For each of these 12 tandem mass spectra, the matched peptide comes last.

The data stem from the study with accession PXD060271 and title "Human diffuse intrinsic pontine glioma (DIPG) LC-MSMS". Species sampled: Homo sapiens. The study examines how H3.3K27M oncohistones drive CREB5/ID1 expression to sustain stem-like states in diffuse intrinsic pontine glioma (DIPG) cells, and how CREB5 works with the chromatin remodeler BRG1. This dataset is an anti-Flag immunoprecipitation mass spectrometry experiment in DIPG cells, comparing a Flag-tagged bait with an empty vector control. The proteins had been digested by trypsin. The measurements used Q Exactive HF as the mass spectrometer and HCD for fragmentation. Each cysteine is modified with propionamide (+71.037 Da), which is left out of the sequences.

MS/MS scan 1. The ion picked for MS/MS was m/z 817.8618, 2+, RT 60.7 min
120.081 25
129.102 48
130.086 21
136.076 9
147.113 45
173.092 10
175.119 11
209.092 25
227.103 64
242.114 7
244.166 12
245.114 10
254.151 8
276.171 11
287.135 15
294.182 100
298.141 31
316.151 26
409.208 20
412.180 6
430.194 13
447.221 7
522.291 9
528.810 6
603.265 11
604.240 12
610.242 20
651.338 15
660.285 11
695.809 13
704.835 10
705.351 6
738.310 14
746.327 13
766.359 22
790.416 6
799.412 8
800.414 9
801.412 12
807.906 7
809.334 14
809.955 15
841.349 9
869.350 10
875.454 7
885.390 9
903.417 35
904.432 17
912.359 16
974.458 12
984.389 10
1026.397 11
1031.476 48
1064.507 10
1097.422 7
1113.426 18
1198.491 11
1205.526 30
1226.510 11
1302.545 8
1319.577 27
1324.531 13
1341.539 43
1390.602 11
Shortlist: {"[Acetyl]-TTANCGAHDELDFK": "99%"}
Elemental formula: C68H103N19O26S
Error: +2.9 ppm
Explained intensity: 73%
Residues whose order the peaks leave open: none
Annotation: {"F immonium": 120.081, "y1-H2O": 129.102, "y1-NH3": 130.086, "y1": 147.113, "int. TA": 173.092, "b2-H2O": 227.103, "b2": 245.114, "y2-H2O": 276.171, "int. TAN": 287.135, "y2": 294.182, "b3-H2O": 298.141, "b3": 316.151, "y3": 409.208, "b4-H2O": 412.180, "b4": 430.194, "y4": 522.291, "y10^2+": 603.265, "b5": 604.240, "y5": 651.338, "y11^2+": 660.285, "y12^2+": 695.809, "y13^2+": 746.327, "y6": 766.359, "precursor-NH3^2+": 809.334, "b8": 869.350, "y7": 903.417, "y8": 974.458, "b9": 984.389, "y9": 1031.476, "b10": 1113.426, "y10": 1205.526, "b11": 1226.510, "y11-NH3": 1302.545, "y11": 1319.577, "b12": 1341.539, "y12": 1390.602}

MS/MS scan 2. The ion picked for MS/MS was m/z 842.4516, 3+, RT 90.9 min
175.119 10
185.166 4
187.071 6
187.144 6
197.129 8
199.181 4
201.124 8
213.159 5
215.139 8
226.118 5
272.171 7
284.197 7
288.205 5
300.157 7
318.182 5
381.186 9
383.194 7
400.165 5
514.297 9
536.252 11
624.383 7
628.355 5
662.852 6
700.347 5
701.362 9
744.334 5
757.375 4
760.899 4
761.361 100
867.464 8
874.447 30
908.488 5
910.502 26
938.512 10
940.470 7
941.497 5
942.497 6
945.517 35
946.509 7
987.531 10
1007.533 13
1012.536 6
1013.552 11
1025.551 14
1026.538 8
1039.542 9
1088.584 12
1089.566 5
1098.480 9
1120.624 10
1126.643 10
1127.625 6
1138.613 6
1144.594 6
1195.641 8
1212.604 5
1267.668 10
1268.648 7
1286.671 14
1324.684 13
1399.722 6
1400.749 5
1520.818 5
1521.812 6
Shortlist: {"ILHFLQDASIGELTLIPQCSQK": "99%"}
Elemental formula: C113H185N29O34S
Error: -1.2 ppm
Explained intensity: 55%
Residues whose order the peaks leave open: I1-L5, Q6-D7, P17-Q18, C19-K22
Annotation: {"int. DA": 187.071, "int. LT-CO": 187.144, "int. LT-H2O": 197.129, "a2": 199.181, "int. SI": 201.124, "int. LT": 215.139, "int. PQ": 226.118, "int. IGE": 300.157, "y6^2+": 381.186, "int. PQC": 400.165, "y4": 536.252, "b5": 624.383, "b12^2+": 662.852, "y6-NH3": 744.334, "b14-H2O^2+": 760.899, "y6": 761.361, "b7": 867.464, "y7": 874.447, "b8": 938.512, "y17-H2O^2+": 942.497, "y8": 987.531, "b9-H2O": 1007.533, "b9": 1025.551, "y9": 1088.584, "b10-H2O": 1120.624, "b10": 1138.613, "b11": 1195.641, "b12": 1324.684, "b14-H2O": 1520.818, "b14-NH3": 1521.812}

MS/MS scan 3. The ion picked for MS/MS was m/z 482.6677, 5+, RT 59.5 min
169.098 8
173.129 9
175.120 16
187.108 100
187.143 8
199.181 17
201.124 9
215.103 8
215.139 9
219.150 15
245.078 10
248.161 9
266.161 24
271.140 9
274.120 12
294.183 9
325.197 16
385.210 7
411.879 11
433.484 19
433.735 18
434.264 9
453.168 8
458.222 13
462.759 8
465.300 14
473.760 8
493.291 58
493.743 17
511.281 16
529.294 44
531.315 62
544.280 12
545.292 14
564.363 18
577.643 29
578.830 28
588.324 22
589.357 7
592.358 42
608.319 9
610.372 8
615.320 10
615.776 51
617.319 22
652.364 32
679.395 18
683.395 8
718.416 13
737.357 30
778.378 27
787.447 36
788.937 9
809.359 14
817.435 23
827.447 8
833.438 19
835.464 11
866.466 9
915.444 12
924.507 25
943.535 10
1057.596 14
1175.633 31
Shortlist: {"RPAPAVSPGSWKPGPPGSPRPWK": "99%"}
Elemental formula: C112H169N33O27
Error: +6.4 ppm
Explained intensity: 31%
Residues whose order the peaks leave open: R1-A3, P4-A5, S10-W11, P13-G14, G17-S18, P19-K23
Annotation: {"b3": 325.197, "y8^2+": 462.759, "b5": 493.291, "y9^2+": 511.281, "y15^3+": 545.292, "a6": 564.363, "y16^3+": 577.643, "y11^2+": 588.324, "b6": 592.358, "y12^2+": 652.364, "b7": 679.395, "y5": 683.395, "y14^2+": 788.937, "y15^2+": 817.435, "y7": 827.447, "y8": 924.507, "y11": 1175.633}

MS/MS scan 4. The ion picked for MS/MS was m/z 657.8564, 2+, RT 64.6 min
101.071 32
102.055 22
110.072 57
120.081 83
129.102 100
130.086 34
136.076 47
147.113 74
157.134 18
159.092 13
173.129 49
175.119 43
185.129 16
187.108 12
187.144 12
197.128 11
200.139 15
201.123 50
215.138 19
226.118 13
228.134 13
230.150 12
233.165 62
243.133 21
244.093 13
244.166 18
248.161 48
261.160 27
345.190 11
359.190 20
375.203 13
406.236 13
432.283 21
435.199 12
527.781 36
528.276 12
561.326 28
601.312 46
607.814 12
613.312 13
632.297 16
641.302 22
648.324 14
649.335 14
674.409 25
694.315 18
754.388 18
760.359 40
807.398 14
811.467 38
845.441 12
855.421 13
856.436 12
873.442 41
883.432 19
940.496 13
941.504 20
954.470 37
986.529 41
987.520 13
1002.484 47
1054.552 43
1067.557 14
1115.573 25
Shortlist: {"LFNEHIEALTK": "99%"}
Elemental formula: C60H95N15O18
Error: +0.2 ppm
Explained intensity: 58%
Residues whose order the peaks leave open: none
Annotation: {"E immonium": 102.055, "H immonium": 110.072, "F immonium": 120.081, "y1-H2O": 129.102, "y1-NH3": 130.086, "y1": 147.113, "int. AL-CO": 157.134, "int. AL": 185.129, "int. LT-CO": 187.144, "int. LT-H2O": 197.128, "int. LT": 215.138, "y2-H2O": 230.150, "a2": 233.165, "int. IE": 243.133, "int. NE": 244.093, "y2": 248.161, "b2": 261.160, "b3": 375.203, "y7^2+": 406.236, "y4": 432.283, "y9^2+": 527.781, "y5": 561.326, "y10^2+": 601.312, "a5": 613.312, "b5": 641.302, "y6": 674.409, "b6": 754.388, "y7": 811.467, "b7": 883.432, "b8": 954.470, "y9": 1054.552, "b9": 1067.557}

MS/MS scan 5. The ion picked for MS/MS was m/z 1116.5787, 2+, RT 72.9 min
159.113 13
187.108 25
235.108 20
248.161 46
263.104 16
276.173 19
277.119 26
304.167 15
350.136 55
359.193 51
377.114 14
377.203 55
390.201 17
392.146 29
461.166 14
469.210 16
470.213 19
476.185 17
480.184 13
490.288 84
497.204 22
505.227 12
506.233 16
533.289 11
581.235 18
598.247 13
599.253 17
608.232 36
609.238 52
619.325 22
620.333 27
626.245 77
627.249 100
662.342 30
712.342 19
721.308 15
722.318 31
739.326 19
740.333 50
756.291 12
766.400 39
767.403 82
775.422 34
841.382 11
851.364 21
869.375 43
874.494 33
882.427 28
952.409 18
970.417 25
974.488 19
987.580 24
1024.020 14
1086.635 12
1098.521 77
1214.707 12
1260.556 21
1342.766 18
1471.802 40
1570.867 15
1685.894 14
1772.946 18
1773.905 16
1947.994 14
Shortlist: {"SVVCSDVEQQVIVIEEEKK": "99%"}
Elemental formula: C95H162N24O35S
Error: +3.3 ppm
Explained intensity: 16%
Residues whose order the peaks leave open: S1-V2, V3-C4, E16-K19
Annotation: {"a2": 159.113, "b2": 187.108, "y4": 533.289, "y5": 662.342, "y6": 775.422, "y7": 874.494, "y8": 987.580, "y9": 1086.635, "y10": 1214.707, "y11": 1342.766, "y12": 1471.802, "y13": 1570.867, "y14": 1685.894, "y15": 1772.946}

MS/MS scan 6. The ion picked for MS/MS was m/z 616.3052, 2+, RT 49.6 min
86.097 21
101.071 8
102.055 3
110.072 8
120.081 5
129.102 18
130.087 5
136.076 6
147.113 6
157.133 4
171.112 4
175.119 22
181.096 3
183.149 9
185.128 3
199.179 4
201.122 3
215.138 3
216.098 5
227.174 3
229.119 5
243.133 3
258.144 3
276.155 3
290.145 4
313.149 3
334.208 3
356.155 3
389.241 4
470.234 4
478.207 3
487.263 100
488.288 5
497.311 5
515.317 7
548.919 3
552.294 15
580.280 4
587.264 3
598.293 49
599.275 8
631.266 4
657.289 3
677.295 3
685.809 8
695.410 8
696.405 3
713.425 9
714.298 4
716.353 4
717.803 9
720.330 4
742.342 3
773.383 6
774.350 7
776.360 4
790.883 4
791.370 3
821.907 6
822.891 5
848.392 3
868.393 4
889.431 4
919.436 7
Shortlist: {"ALQAQEIECR": "90%"}
Elemental formula: C50H86N16O18S
Error: -5.5 ppm
Explained intensity: 16%
Residues whose order the peaks leave open: A1-L2, E6-I7, E8-C9
Annotation: {"L/I immonium": 86.097, "Q immonium": 101.071, "E immonium": 102.055, "a2": 157.133, "y1": 175.119, "b2": 185.128, "y3": 478.207, "y5": 720.330, "y6": 848.392, "y7": 919.436}

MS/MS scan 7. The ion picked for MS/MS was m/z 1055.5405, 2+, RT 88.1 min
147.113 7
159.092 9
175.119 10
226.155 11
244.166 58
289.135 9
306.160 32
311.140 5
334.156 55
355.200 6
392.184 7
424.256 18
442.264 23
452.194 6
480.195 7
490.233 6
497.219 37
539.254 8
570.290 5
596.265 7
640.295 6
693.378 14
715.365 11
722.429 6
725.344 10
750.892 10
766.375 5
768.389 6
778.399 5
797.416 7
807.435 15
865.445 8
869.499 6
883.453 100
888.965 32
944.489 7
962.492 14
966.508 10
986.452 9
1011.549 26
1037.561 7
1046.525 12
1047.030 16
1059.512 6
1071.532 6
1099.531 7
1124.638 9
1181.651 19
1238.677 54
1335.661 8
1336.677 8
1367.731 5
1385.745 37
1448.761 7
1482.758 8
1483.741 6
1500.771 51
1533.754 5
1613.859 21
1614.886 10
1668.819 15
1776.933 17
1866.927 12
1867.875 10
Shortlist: {"WFYIDFGGLKPAGSEPTPK": "99%"}
Elemental formula: C102H144N22O27
Error: +4.4 ppm
Explained intensity: 82%
Residues whose order the peaks leave open: P11-A12, G13-E15, P16-T17
Annotation: {"y1": 147.113, "W immonium": 159.092, "y2-H2O": 226.155, "y2": 244.166, "a2": 306.160, "int. FY": 311.140, "b2": 334.156, "int. YID": 392.184, "y4-H2O": 424.256, "y4": 442.264, "b3": 497.219, "int. FYID": 539.254, "y14^2+": 693.378, "y7": 715.365, "y15^2+": 750.892, "y8-H2O": 768.389, "y16^2+": 807.435, "y9-H2O": 865.445, "y9": 883.453, "y17^2+": 888.965, "y18^2+": 962.492, "b8": 986.452, "y10": 1011.549, "precursor-H2O^2+": 1046.525, "precursor-NH3^2+": 1047.030, "a9": 1071.532, "b9": 1099.531, "y11": 1124.638, "y12": 1181.651, "y13": 1238.677, "y14-H2O": 1367.731, "y14": 1385.745, "y15-H2O": 1482.758, "y15-NH3": 1483.741, "y15": 1500.771, "y16": 1613.859, "b15": 1668.819, "y17": 1776.933, "b17": 1866.927}

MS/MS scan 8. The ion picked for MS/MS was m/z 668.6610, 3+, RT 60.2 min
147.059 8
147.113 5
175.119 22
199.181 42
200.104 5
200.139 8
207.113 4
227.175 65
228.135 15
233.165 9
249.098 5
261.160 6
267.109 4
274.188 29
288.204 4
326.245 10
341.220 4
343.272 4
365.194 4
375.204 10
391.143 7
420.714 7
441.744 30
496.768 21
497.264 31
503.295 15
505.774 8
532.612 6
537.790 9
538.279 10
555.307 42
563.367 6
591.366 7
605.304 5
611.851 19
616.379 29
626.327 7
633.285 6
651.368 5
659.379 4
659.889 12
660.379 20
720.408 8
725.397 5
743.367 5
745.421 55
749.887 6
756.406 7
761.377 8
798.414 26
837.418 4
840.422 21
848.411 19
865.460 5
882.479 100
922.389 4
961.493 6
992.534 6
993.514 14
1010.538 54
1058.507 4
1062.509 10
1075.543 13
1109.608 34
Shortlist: {"FSCPPNFTAKPPASESPR": "90%"}
Elemental formula: C89H134N24O27S
Error: +2.0 ppm
Explained intensity: 11%
Residues whose order the peaks leave open: F1-C3, P5-K10, P12-P17
Annotation: {"y1": 175.119, "a2": 207.113, "b3-H2O": 391.143, "y8^2+": 420.714, "y15^3+": 532.612, "y7": 743.367, "y14^2+": 749.887, "y15^2+": 798.414, "y8": 840.422}

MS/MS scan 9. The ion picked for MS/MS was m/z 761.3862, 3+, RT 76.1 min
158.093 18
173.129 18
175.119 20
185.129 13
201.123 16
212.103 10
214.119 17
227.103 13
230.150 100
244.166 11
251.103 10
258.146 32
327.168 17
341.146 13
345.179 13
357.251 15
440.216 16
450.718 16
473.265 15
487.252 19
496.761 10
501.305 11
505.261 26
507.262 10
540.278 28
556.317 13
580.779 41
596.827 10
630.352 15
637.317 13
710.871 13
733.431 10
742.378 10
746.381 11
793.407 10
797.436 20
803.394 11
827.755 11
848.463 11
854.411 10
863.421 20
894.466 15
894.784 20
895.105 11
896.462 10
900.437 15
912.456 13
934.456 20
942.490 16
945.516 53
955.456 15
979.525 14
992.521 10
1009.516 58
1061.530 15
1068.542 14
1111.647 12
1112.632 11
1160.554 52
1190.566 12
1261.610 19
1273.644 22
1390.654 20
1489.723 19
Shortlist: {"[Acetyl]-AFPHRPDAPELPDFSM[Oxidation]LKR": "90%"}
Elemental formula: C103H156N28O29S
Error: +2.4 ppm
Explained intensity: 35%
Residues whose order the peaks leave open: A1-H4, R5-D7, P9-E10, F14-K18
Annotation: {"y1-NH3": 158.093, "y1": 175.119, "y8-CH4SO^2+": 473.265, "y8^2+": 505.261, "b10^2+": 580.779, "b11^2+": 637.317, "y6": 797.436, "y7-CH4SO": 848.463, "b7": 863.421, "y15^2+": 894.466, "y7": 912.456, "b8": 934.456, "y8-CH4SO": 945.516, "y8": 1009.516, "b10": 1160.554, "b11": 1273.644}

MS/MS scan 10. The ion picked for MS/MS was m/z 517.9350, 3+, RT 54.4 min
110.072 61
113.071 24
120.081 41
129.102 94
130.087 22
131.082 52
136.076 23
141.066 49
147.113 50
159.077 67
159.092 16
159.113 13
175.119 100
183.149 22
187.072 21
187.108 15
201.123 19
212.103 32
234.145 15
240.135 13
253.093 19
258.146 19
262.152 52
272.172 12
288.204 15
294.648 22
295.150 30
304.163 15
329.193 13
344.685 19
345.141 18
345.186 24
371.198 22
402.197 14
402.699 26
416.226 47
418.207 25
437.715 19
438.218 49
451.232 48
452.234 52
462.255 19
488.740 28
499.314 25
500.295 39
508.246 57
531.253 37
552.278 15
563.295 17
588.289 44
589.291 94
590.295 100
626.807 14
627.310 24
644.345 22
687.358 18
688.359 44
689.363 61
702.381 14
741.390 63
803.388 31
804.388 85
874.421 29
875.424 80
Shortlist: {"LSVHDMKPLDSPGR": "99%"}
Elemental formula: C66H110N20O21S
Error: -2.8 ppm
Explained intensity: 21%
Residues whose order the peaks leave open: L1-S2, H4-D5, M6-K7, P8-L9, P12-G13
Annotation: {"H immonium": 110.072, "y1": 175.119, "b2": 201.123, "y3": 329.193, "y7^2+": 371.198, "y4": 416.226, "y11^3+": 418.207, "y12^3+": 451.232, "y5": 531.253, "b5": 552.278, "y11^2+": 626.807, "y6-NH3": 627.310, "y7": 741.390}

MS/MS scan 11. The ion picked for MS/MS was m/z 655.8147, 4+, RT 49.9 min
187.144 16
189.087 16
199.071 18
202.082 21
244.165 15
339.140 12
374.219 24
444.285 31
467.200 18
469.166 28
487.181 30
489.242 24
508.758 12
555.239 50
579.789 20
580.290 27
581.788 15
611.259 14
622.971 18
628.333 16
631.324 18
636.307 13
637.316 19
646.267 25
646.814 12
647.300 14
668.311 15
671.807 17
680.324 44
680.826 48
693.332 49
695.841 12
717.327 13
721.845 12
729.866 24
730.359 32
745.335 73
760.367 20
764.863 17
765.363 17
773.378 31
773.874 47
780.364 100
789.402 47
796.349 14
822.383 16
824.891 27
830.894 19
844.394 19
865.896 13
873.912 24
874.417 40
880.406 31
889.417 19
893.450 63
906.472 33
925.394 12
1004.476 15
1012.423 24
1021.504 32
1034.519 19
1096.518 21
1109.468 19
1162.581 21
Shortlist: {"SKEDGEVVQEEEVCAKPSVTEEK": "90%"}
Elemental formula: C108H178N28O45S
Error: +2.9 ppm
Explained intensity: 19%
Residues whose order the peaks leave open: S1-E6, C14-K16, P17-K23
Annotation: {"y10^2+": 581.788, "y11^2+": 631.324, "b6": 646.267, "y12^2+": 695.841, "b7": 745.335, "y13^2+": 760.367, "y7": 789.402, "y14^2+": 824.891, "b8": 844.394, "y15-NH3^2+": 880.406, "y10": 1162.581}

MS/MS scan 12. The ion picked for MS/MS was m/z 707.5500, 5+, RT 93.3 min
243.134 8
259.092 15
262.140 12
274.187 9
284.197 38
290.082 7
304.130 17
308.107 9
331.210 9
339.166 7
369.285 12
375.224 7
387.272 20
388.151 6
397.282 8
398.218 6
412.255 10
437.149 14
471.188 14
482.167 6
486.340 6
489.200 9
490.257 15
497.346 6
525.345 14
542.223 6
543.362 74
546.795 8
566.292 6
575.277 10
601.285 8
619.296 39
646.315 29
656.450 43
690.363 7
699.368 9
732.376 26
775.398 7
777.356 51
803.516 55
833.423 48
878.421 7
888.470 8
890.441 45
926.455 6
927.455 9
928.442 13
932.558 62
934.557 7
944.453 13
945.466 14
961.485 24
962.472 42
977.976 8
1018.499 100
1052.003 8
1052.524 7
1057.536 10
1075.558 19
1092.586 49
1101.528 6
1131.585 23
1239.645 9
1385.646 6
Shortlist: {"EEFTAFLHPEEFEHM[Oxidation]KEIVVLETLEDIDK": "90%"}
Elemental formula: C160H241N35O53S
Error: +5.0 ppm
Explained intensity: 23%
Residues whose order the peaks leave open: F3-E10, E11-V20, D28-K29
Annotation: {"b2": 259.092, "y2": 262.140, "y3": 375.224, "b3-H2O": 388.151, "int. FLH": 398.218, "b4-H2O": 489.200, "y4": 490.257, "b10^2+": 601.285, "y5": 619.296, "y6": 732.376, "y7": 833.423, "y8-H2O": 944.453, "y8": 962.472, "y9-H2O": 1057.536, "y9": 1075.558}